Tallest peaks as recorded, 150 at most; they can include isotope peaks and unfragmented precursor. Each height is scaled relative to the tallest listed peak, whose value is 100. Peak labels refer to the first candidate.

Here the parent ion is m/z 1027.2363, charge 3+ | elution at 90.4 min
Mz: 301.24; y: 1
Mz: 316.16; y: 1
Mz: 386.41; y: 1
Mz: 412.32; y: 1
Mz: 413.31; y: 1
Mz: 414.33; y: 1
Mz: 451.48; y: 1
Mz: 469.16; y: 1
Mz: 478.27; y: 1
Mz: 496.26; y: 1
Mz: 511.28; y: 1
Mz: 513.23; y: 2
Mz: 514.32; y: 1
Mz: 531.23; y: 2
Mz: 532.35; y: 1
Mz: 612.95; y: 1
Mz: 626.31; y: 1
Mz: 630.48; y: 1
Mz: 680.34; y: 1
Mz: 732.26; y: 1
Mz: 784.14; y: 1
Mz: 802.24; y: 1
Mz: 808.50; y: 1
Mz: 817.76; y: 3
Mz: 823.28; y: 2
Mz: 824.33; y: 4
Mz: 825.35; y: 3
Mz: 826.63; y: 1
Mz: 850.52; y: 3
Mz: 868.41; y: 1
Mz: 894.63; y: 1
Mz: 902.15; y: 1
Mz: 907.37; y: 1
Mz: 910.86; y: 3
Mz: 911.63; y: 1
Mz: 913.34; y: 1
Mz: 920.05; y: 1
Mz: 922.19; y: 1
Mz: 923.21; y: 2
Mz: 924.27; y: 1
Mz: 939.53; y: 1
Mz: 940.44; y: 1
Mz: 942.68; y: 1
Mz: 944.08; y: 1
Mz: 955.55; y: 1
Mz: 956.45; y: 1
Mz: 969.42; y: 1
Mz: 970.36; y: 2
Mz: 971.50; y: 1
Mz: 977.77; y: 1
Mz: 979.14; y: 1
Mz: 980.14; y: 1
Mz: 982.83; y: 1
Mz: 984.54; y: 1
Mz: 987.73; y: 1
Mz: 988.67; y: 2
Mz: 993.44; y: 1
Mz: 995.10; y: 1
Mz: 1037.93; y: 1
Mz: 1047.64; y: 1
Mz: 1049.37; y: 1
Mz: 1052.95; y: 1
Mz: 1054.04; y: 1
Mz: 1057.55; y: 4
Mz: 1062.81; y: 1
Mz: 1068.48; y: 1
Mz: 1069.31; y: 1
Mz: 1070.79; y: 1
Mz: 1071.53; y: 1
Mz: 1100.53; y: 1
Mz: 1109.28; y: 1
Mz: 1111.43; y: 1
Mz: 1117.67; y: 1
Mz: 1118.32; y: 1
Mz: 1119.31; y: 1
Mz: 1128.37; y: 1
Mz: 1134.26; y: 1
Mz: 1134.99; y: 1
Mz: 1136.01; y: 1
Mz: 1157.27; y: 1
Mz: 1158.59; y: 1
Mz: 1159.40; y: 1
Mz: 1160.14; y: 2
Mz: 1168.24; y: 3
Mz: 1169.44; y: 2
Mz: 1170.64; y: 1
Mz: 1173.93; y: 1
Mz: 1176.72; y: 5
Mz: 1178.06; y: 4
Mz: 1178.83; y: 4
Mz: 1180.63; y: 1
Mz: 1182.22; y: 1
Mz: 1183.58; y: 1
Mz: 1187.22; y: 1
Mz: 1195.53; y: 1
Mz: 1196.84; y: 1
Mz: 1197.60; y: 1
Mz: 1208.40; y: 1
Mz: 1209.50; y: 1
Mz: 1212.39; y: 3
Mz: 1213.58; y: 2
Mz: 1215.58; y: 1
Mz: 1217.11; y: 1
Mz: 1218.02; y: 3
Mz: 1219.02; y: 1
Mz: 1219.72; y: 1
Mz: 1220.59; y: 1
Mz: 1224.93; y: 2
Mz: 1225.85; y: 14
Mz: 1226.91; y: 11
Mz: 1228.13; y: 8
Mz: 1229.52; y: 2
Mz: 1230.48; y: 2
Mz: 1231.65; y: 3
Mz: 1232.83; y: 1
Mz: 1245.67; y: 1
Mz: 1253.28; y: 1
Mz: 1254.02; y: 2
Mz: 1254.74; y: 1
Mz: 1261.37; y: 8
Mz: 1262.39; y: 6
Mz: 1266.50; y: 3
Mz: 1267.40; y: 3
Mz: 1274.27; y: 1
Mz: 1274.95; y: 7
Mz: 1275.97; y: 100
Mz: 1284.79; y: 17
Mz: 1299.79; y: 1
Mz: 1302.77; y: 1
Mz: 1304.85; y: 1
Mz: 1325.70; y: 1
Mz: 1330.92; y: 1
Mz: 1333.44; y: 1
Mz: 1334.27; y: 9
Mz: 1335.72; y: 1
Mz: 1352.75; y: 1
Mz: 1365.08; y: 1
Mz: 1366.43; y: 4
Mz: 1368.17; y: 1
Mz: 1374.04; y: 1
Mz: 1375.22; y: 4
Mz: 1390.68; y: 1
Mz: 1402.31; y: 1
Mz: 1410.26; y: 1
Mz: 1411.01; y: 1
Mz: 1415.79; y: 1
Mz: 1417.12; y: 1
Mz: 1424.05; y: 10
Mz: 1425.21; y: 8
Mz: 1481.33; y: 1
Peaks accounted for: 531.23 y(5), 1178.06 y(21)^2+, 1225.85 b(22)^2+, 1424.05 b(26)^2+
Possible identities: {"DANLVIVSNAKNYRREPTVPLVVPTVNT": "90%"}
Chemical formula: C136H227N39O42
Theoretical neutral mass: 3078.6826 Da
Share of listed intensity explained: 8%
Backbone bonds with an ion: 4 of 27
Protein match: Aspartate-semialdehyde dehydrogenase (hom2, P78780)
Location: 98-125
Taxon: Schizosaccharomyces pombe
Precursor neutral mass: 3078.687 Da

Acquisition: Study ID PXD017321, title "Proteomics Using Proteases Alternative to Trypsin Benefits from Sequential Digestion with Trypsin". The sample was prepared from Schizosaccharomyces pombe OY26. Sample conditions: strain: oy26; material: whole cell lysate; extract: in-gel digest with AspN. The peptides result from digestion with Asp-N. Mass spectrometer LTQ Orbitrap Elite, fragmentation CID. MS2 resolution: low (0.5 m/z tolerance).